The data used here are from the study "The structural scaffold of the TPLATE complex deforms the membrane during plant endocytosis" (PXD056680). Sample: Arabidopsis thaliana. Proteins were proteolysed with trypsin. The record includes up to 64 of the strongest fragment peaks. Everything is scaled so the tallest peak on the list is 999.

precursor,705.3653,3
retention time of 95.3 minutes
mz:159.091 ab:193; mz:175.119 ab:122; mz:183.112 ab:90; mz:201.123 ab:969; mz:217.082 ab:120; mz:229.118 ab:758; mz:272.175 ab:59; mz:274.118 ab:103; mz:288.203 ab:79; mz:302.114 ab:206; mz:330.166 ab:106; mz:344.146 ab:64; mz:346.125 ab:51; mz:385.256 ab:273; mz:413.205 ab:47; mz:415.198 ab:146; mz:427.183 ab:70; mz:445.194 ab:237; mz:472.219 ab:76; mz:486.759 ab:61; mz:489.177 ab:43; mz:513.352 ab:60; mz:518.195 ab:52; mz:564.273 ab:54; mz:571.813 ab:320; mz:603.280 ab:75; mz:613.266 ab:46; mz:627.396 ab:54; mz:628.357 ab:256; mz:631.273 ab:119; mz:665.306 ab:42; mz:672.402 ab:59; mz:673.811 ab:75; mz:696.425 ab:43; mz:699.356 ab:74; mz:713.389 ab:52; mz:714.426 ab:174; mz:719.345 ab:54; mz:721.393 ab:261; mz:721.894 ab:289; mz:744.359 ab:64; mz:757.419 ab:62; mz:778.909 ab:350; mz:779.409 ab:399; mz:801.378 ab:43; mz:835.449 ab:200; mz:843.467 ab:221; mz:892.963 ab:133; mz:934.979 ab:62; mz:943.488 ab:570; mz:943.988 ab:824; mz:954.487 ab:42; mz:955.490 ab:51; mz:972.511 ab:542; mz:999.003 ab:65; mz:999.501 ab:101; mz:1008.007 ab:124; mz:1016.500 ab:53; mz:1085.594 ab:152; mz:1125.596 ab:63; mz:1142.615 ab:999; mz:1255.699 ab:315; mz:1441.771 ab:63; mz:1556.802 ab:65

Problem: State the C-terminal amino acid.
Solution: R = arginine.

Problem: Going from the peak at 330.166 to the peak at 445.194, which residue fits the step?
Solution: The separation is 115.028, consistent with aspartate (D) at residue mass 115.027.

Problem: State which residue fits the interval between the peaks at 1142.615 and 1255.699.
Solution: The difference is 113.084, which corresponds to leucine or isoleucine (L/I), residue mass 113.084.

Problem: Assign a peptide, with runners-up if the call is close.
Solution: VETDIDWLGIEESNKPIR
Confidence in the match: 0.99
Competing matches: none in contention

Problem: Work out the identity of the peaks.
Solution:
immonium W 159.091
y1 175.119
a2 201.123
int. TD 217.082
b2 229.118
int. DW-CO 274.118
y2 288.203
int. DW 302.114
b3 330.166
int. DID 344.146
int. ETD 346.125
y3 385.256
int. IDW 415.198
b4-H2O 427.183
b4 445.194
int. DWLG 472.219
y8++ 486.759
y4 513.352
y10++ 571.813
y5 627.396
y11++ 628.357
parent-H2O+++ 699.356
y6 714.426
y12++ 721.393
y12++ isotope 721.894
y13++ 778.909
y13++ isotope 779.409
y14++ 835.449
y7 843.467
y15++ 892.963
y16-NH3++ 934.979
y16++ 943.488
y16++ isotope 943.988
y8-NH3 955.490
y8 972.511
y17-H2O++ 999.003
y17-NH3++ 999.501
y17++ 1008.007
y9 1085.594
y10-NH3 1125.596
y10 1142.615
y11 1255.699
y12 1441.771
y13 1556.802